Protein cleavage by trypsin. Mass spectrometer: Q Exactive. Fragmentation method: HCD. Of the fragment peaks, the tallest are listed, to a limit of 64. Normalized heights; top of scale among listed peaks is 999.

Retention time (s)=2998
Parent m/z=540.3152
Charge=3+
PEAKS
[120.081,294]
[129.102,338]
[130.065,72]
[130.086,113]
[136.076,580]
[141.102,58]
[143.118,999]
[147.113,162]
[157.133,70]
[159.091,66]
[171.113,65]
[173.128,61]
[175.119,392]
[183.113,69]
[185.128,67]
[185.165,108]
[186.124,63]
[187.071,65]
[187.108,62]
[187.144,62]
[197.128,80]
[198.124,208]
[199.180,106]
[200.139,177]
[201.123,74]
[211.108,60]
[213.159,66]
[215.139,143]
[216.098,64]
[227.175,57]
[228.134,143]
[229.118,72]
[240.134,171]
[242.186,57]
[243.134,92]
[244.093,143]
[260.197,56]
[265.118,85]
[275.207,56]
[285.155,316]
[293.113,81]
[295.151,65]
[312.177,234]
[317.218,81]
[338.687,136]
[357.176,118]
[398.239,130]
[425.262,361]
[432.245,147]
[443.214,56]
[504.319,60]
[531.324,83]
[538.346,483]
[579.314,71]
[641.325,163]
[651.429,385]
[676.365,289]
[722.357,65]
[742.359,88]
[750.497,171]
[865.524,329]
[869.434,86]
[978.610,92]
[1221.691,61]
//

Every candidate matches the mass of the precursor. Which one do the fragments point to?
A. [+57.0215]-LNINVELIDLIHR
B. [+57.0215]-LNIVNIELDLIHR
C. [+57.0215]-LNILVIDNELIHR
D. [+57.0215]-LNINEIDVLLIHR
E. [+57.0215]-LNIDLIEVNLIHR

Selected: D, [+57.0215]-LNINEIDVLLIHR. Matched b and y ions: 8 for A, 8 for B, 8 for C, 14 for D and 8 for E.

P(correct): 90%
Peaks accounted for: y1 (175.119); y2 (312.177); y3 (425.262); y4 (538.346); y5 (651.429); y6 (750.497); y7 (865.524); y8 (978.610); y10 (1221.691); b1 (171.113); b2 (285.155); b3 (398.239); b5 (641.325); b7 (869.434); y2-NH3 (295.151); a1 (143.118); int. VL-CO (185.165); int. LL-CO (199.180); int. NI-CO (200.139); int. ID-CO (201.123); int. VL (213.159); int. EI-CO (215.139); int. NE-CO (216.098); int. LL (227.175); int. NI (228.134); int. ID (229.118); int. EI (243.134); int. NE (244.093); int. INE (357.176)